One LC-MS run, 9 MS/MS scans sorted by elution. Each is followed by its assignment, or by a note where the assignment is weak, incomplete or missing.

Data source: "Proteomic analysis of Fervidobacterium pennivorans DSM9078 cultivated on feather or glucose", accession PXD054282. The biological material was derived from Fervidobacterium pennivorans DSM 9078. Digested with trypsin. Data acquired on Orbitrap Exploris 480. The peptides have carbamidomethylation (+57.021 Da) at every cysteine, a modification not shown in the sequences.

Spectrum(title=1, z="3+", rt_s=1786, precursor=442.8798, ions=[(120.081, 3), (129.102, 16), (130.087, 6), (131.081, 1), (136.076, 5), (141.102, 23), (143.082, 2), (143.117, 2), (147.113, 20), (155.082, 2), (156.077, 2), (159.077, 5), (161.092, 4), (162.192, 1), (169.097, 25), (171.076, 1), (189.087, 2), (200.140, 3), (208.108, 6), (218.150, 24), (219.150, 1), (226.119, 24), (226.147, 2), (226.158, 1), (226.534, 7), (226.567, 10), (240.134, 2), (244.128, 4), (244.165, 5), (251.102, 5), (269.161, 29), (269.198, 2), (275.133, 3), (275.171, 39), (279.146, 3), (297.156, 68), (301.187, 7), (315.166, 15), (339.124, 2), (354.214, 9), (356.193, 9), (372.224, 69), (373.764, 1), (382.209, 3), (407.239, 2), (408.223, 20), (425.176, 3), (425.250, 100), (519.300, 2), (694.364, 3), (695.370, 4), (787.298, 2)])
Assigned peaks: -
Plausible peptides: no peptide assigned

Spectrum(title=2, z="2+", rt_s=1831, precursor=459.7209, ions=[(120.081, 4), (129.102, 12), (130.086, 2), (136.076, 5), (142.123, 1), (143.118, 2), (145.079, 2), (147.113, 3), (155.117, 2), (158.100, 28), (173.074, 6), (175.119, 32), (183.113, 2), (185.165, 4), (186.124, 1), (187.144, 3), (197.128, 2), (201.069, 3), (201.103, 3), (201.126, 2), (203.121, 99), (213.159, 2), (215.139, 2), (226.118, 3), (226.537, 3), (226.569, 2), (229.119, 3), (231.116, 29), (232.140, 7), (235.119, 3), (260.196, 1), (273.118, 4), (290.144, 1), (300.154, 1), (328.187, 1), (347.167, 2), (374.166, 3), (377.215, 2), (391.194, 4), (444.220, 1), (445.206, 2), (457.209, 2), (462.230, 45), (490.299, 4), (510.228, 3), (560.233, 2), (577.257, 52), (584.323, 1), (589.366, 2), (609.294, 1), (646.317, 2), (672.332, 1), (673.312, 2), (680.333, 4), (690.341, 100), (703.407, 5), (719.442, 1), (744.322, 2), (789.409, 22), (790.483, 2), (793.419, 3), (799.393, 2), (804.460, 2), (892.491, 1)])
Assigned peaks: -
Plausible peptides: no reliable match
Some peaks fit a peptide that may have been co-isolated: IPHHVLAVYDGR/3 at m/z 459.59, with y1 175.119, y2 232.140, y3 347.167, y4 510.228, y6 680.333, y7 793.419, y8 892.491

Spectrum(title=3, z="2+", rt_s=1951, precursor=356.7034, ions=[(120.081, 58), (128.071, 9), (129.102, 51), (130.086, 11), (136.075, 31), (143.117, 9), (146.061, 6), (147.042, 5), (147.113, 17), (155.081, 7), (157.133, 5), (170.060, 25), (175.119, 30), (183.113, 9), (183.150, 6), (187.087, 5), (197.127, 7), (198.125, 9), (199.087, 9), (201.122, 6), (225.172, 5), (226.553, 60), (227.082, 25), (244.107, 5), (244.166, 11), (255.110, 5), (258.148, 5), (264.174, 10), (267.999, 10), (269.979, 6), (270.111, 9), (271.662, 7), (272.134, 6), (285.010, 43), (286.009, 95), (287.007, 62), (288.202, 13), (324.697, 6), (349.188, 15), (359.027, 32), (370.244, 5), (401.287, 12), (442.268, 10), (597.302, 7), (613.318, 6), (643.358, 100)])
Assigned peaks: -
Plausible peptides: unassigned

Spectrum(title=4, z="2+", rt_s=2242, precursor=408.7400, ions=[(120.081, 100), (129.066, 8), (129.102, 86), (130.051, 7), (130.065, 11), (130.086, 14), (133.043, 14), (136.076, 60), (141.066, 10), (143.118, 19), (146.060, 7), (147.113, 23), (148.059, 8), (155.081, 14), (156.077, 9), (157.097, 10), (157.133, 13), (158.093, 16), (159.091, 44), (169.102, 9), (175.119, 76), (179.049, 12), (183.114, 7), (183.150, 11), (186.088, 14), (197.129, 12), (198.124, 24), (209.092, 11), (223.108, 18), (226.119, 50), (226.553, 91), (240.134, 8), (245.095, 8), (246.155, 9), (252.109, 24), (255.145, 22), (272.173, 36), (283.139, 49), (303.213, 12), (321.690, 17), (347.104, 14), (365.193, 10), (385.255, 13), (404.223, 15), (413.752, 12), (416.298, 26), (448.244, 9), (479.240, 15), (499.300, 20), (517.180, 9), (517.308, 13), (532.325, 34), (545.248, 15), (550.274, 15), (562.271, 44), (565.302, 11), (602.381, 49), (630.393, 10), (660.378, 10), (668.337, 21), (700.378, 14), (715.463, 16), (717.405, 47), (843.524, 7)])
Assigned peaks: -
Plausible peptides: unassigned

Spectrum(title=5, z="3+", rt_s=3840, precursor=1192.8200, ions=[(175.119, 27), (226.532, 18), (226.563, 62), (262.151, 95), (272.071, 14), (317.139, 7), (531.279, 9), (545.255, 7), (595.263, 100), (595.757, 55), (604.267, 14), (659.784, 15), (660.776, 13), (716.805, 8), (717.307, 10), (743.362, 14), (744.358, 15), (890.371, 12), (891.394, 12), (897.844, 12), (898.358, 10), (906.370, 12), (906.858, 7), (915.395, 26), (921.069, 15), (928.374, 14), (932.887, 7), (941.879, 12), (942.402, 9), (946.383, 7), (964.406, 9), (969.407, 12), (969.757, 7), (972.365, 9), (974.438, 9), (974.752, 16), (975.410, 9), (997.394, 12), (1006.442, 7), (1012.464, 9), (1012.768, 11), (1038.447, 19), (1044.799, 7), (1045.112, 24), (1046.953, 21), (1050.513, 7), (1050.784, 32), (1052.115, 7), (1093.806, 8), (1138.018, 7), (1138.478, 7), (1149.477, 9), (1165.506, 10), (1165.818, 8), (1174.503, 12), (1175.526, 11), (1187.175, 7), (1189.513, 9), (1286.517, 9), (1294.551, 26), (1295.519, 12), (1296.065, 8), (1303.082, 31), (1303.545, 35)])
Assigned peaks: -
Plausible peptides: not identified

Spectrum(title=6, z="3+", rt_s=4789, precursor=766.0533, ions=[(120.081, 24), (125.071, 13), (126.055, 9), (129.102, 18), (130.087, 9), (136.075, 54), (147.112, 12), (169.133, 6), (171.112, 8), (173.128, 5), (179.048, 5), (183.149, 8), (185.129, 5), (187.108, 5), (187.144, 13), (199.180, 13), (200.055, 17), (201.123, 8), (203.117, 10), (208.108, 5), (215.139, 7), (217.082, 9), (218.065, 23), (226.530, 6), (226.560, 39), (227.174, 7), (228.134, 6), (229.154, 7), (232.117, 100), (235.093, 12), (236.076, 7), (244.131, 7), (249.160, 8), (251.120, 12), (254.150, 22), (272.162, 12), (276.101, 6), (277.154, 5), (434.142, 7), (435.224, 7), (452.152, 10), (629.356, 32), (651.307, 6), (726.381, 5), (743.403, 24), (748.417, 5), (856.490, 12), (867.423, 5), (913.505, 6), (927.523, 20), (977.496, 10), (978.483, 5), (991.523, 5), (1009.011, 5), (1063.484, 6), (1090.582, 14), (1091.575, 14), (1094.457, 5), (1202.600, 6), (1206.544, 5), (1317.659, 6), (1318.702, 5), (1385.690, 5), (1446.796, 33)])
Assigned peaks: -
Plausible peptides: no confident match

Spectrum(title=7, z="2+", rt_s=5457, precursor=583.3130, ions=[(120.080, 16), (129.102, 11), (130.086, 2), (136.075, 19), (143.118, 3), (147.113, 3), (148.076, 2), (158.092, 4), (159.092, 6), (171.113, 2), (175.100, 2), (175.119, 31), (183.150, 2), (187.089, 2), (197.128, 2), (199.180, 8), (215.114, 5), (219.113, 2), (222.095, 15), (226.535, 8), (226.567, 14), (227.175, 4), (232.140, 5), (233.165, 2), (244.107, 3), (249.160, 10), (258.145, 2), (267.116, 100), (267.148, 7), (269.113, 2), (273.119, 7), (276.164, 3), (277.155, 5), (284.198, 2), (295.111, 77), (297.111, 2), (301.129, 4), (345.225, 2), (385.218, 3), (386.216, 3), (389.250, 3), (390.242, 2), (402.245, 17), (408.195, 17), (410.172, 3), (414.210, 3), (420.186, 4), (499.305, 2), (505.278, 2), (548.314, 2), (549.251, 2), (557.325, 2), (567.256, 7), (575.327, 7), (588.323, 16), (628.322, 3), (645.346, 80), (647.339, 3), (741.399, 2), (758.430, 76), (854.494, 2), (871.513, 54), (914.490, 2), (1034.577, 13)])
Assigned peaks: -
Plausible peptides: no peptide assigned

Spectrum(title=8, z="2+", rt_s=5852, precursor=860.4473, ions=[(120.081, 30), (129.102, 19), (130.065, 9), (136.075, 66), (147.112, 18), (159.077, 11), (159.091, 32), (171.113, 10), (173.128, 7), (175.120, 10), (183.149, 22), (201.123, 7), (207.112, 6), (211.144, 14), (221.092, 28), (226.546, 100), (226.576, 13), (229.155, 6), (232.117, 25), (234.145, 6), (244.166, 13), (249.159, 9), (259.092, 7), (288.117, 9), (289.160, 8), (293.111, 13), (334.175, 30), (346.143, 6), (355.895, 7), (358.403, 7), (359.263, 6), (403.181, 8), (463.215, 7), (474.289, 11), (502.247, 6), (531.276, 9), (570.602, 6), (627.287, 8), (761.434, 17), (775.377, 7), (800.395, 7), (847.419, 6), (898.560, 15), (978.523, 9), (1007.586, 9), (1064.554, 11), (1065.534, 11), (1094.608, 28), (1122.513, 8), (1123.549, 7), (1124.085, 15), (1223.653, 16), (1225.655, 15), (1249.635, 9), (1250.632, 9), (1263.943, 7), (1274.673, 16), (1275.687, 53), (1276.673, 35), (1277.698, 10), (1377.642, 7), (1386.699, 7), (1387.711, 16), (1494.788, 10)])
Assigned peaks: {"y1": 147.112, "y3": 359.263, "y4": 474.289, "y7": 761.434, "y9": 1007.586, "y10": 1094.608, "y11": 1223.653, "y12": 1386.699, "b2": 221.092, "b3": 334.175, "y1-H2O": 129.102, "internal-STVD": 403.181, "internal-GLYE": 463.215, "imm. F": 120.081, "imm. Y": 136.075}
Plausible peptides:
1) YGLYESFVSTVDVIK [0.99]

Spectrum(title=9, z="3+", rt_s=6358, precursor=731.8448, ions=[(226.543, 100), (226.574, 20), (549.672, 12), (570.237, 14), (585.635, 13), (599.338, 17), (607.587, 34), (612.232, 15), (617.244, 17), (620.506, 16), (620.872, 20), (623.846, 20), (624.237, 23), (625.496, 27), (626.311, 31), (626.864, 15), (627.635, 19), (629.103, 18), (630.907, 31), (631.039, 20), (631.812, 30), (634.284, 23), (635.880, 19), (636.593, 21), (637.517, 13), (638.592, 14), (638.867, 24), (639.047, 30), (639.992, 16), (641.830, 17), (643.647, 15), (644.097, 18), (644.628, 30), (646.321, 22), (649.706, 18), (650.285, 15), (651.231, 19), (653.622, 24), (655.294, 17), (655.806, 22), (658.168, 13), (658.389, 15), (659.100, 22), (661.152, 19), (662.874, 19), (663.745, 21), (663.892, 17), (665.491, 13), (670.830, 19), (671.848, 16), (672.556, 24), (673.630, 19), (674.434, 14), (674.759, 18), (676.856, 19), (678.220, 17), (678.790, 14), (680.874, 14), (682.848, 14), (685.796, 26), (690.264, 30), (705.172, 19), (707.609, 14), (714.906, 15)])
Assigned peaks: -
Plausible peptides: no peptide assigned